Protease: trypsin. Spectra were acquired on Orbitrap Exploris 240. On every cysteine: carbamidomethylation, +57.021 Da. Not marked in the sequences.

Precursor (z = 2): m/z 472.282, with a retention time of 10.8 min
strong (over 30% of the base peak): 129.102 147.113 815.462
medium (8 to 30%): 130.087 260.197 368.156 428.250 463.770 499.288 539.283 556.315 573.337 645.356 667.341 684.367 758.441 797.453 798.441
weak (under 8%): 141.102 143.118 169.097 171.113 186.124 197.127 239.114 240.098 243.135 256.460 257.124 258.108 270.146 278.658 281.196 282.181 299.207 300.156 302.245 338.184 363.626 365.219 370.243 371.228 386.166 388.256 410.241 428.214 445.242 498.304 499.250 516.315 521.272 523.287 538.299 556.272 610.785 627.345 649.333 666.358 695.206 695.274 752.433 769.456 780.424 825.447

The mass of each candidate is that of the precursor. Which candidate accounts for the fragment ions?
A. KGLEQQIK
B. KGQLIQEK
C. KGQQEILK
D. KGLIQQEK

A fits best. Matched b and y ions per candidate: 13 for A, 5 for B, 7 for C and 7 for D.

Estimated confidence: 0.99
Annotation: y1-H2O (129.102); y1-NH3 (130.087); internal GL-CO (143.118); y1 (147.113); b2-NH3 (169.097); internal GL (171.113); b2 (186.124); internal EQ-H2O (240.098); internal LE (243.135); internal QQ (257.124); internal EQ (258.108); y2 (260.197); b5-NH3++ (270.146); b5++ (278.658); b3-H2O (281.196); b3-NH3 (282.181); b3 (299.207); internal GLE (300.156); internal EQQ-H2O (368.156); y3-H2O (370.243); y3-NH3 (371.228); internal EQQ (386.166); y3 (388.256); b4-H2O (410.241); internal GLEQ (428.214); b4 (428.250); prec-NH3++ (463.770); y4-H2O (498.304); internal LEQQ (499.250); y4-NH3 (499.288); y4 (516.315); b5-H2O (538.299); b5-NH3 (539.283); y5-H2O (627.345); y5 (645.356); b6-H2O (666.358); b6-NH3 (667.341); b6 (684.367); y6 (758.441); a7 (769.456); b7-NH3 (780.424); b7 (797.453); y7-NH3 (798.441); y7 (815.462)